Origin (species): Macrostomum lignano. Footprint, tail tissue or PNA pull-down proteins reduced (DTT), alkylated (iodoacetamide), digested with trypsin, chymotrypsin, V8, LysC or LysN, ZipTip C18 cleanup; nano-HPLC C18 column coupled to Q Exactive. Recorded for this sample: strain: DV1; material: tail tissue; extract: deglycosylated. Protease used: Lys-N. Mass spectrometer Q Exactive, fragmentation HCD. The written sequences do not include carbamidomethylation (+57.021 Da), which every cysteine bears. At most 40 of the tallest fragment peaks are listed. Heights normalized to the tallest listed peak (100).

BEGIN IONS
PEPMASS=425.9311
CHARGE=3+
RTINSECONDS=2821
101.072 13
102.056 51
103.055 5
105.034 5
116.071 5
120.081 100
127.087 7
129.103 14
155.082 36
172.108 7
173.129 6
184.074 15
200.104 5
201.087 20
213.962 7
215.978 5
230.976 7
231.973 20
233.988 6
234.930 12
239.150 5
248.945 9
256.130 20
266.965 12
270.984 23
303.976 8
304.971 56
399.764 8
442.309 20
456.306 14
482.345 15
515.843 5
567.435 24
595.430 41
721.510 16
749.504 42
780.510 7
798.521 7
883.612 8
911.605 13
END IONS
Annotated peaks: Imm-Q 101.072 | Imm-F 120.081 | y2-H2O 200.104 | y2-NH3 201.087 | b7²⁺ 399.764 | b8²⁺ 456.306 | b7-H2O 780.510 | b7 798.521 | a8 883.612 | b8 911.605
Leading candidate: KLSRILSLFQA (60%); alternatively another sequence or form (40%)
Neutral mass: 1274.771 Da